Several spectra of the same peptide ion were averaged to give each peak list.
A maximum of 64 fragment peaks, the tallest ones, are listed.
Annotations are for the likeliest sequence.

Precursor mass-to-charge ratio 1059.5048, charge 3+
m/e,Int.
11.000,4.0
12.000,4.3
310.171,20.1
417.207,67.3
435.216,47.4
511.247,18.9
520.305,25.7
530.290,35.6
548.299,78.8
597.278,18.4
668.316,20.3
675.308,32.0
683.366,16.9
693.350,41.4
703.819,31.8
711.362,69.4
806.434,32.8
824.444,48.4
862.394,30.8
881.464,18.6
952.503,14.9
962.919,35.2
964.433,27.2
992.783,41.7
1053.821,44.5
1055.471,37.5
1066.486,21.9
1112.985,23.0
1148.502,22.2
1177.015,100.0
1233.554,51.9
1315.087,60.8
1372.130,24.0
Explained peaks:
- 310.171: y2
- 417.207: b4-H2O
- 435.216: b4
- 511.247: int. SFIY
- 520.305: a5
- 530.290: b5-H2O
- 548.299: b5
- 597.278: y5
- 668.316: y6
- 675.308: y12++
- 683.366: a6
- 693.350: b6-H2O
- 703.819: y13++
- 711.362: b6
- 806.434: b7-H2O
- 824.444: b7
- 862.394: y8
- 881.464: b8
- 952.503: b9
- 962.919: y17++
- 992.783: y27+++
- 1053.821: parent-NH3+++
- 1055.471: y19++
- 1066.486: y10
- 1112.985: y20++
- 1148.502: y21++
- 1177.015: y22++
- 1233.554: y23++
- 1315.087: y24++
Call: SISFIYIGADGKPYEEGPWGFGHAGTEYK
Confidence in the match: very high, 99%
Elemental formula: C149H206N34O44; Monoisotopic mass: 3175.4927 Da; Order not fixed by the main ion series: S1-I2, S3-F4, G11-K12, P13-E16, P18-W19, G20-F21, G22-H23, G25-E27, Y28-K29

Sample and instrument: Sample species: Zea mays. Precursor fragmentation: CID.